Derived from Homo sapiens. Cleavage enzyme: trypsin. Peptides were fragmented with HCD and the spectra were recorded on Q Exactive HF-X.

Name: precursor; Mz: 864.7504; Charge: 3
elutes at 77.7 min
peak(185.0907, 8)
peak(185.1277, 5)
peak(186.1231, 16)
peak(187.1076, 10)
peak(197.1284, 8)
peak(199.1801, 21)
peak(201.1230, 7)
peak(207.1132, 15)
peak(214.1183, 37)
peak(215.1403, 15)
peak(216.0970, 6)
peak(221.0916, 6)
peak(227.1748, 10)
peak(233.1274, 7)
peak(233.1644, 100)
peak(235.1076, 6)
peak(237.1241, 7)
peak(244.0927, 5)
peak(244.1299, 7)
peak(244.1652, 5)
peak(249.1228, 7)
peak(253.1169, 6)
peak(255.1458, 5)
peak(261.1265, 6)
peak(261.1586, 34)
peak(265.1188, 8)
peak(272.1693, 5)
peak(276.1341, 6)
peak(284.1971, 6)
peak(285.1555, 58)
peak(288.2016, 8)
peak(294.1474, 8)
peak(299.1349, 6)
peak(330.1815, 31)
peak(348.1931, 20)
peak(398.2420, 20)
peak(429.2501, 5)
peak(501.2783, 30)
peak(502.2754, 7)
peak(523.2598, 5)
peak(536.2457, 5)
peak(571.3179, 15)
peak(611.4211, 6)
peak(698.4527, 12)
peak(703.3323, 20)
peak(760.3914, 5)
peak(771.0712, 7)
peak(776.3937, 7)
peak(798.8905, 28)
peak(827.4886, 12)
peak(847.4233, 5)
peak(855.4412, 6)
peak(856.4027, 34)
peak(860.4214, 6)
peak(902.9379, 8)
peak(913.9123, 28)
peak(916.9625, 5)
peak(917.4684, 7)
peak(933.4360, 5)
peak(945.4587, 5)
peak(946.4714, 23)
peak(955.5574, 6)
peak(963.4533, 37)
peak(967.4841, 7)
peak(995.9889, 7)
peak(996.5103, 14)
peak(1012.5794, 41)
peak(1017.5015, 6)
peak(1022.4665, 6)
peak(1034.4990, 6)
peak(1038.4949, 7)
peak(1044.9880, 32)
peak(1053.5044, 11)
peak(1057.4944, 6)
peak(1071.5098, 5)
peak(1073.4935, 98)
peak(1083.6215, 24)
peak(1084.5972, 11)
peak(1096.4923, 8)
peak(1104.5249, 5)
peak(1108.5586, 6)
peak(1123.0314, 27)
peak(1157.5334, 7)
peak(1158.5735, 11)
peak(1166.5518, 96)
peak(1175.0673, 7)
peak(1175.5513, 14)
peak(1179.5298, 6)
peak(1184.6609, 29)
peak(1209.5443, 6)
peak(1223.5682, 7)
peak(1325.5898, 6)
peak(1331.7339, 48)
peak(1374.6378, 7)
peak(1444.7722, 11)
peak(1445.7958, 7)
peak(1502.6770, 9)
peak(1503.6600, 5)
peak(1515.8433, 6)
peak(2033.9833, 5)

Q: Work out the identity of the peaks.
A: 272.1693 [y2 +PR]; 501.2783 [y5 +AAS]; 703.3323 [y7 +SD]; 798.8905 [y14++]; 856.4027 [y15++ +D]; 913.9123 [y16++ +D]; 963.4533 [y17++ +V]; 1044.9880 [y18++ +Y]; 1073.4935 [y19++ +G]; 1123.0314 [y20++ +V]; 1166.5518 [y21++ +S]; 261.1586 [b2 +FI]; 348.1931 [b3 +S]; 945.4587 [b16++]; 1209.5443 [b22++]; 255.1458 [y2-NH3]; 207.1132 [y4-NH3++]; 1104.5249 [y10-NH3]; 1157.5334 [y21-H2O++]; 330.1815 [b3-H2O]; 429.2501 [b4-H2O]; 233.1644 [a2]; 185.0907 [SP internal]; 187.1076 [SV internal]; 201.1230 [IS internal]; 221.0916 [GY internal]; 244.1299 [SVG internal]; 276.1341 [QF internal]

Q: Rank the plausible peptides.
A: FISVGYVDDTQFVRFDSDAASPR
Conf.: 0.99
Close rivals: none close
Probable second peptide in the scan: NVAIFTAGQESPIILR (2+, m/z 864.98): 214.1183 [b2]; 285.1555 [b3]; 288.2016 [y2]; 398.2420 [b4]; 611.4211 [y5]; 698.4527 [y6]; 955.5574 [y8]; 1012.5794 [y9]; 1184.6609 [y11]; 1331.7339 [y12]; 1515.8433 [y14]